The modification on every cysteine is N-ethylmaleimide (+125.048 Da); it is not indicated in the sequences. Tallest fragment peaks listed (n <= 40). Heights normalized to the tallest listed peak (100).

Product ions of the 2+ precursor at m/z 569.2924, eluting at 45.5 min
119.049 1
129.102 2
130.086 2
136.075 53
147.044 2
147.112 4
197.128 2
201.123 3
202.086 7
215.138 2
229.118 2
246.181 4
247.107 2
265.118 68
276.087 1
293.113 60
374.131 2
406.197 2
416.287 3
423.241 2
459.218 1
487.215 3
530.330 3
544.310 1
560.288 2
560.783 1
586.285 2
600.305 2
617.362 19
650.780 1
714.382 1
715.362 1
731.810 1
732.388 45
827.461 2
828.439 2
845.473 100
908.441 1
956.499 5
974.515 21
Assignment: YEIDSNGLVK - 99%
Modified residues: none
Monoisotopic mass: 1136.5714 Da
Precursor mass error: -1.0 ppm
Cleavages seen: 8 of 9
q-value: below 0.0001
Fragment matches: y1+ 147.112 | y2+ 246.181 | y4+ 416.287 | y5+ 530.330 | y6+ 617.362 | y7+ 732.388 | y8+ 845.473 | y8++ 423.241 | y9+ 974.515 | b2+ 293.113 | b3+ 406.197 | y1-H2O+ 129.102 | y1-NH3+ 130.086 | y7-H2O+ 714.382 | y7-NH3+ 715.362 | y8-H2O+ 827.461 | y8-NH3+ 828.439 | y9-H2O+ 956.499 | a2+ 265.118 | parent-H2O++ 560.288 | parent-NH3++ 560.783 | internal-ID-CO 201.123 | internal-ID 229.118 | internal-DSNG 374.131 | immonium Y 136.075

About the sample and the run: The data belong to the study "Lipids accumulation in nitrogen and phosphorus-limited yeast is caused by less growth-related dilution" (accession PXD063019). Species in the dataset: Yarrowia lipolytica and Rhodotorula toruloides. Digested with trypsin. Dissociation method: HCD.